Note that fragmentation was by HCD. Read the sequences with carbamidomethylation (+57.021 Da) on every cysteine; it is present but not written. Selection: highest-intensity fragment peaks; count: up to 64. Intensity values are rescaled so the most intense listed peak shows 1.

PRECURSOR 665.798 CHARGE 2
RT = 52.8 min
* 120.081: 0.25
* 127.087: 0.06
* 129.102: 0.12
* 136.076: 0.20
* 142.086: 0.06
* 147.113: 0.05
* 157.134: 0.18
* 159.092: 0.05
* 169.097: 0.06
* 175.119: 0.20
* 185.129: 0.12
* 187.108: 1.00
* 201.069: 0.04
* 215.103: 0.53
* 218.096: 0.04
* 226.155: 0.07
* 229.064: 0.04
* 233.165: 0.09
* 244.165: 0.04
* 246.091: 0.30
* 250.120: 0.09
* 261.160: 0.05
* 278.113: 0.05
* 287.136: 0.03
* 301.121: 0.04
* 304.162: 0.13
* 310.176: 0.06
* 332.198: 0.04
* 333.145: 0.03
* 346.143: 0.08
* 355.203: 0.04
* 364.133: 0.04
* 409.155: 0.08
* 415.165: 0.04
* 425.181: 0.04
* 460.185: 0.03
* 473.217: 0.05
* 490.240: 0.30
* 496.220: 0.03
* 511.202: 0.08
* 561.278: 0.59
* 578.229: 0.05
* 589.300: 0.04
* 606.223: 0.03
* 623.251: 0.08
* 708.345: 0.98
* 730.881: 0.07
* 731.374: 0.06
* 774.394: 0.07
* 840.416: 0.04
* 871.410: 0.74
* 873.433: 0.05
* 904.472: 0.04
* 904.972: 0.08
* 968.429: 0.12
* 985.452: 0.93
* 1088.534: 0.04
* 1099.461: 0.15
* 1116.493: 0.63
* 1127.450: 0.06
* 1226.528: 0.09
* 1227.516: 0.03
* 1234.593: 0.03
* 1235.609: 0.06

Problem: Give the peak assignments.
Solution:
- y_1 +R, 175.12
- y_2 +E, 304.16
- y_3 +W, 490.24
- y_4 +A, 561.28
- y_5 +F, 708.35
- y_6 +Y, 871.41
- y_7 +N, 985.45
- y_8 +M, 1116.49
- b_2 +DV, 215.10
- b_3 +M, 346.14
- b_4 +N, 460.19
- b_5 +Y, 623.25
- y_2-NH3, 287.14
- y_3-NH3, 473.22
- y_7-NH3, 968.43
- y_8-NH3, 1099.46
- b_5-NH3, 606.22
- a_2, 187.11
- int. MN-CO, 218.10
- int. MN, 246.09
- int. NY-CO, 250.12
- int. NY, 278.11
- int. MNY, 409.16
- int. NYF, 425.18
- int. NYFA, 496.22
- Imm-F, 120.08
- Imm-Y, 136.08
- Imm-W, 159.09

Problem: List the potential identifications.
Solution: DVMNYFAWER
How sure: 0.99

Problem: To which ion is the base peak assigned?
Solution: The peak at m/z 187.108 is assigned to a_2, which represents the first 2 residues (DV), charge 1+, minus CO.

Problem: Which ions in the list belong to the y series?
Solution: y1, y2, y3, y4, y5, y6, y7 and y8.

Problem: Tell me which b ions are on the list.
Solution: b2, b3, b4 and b5.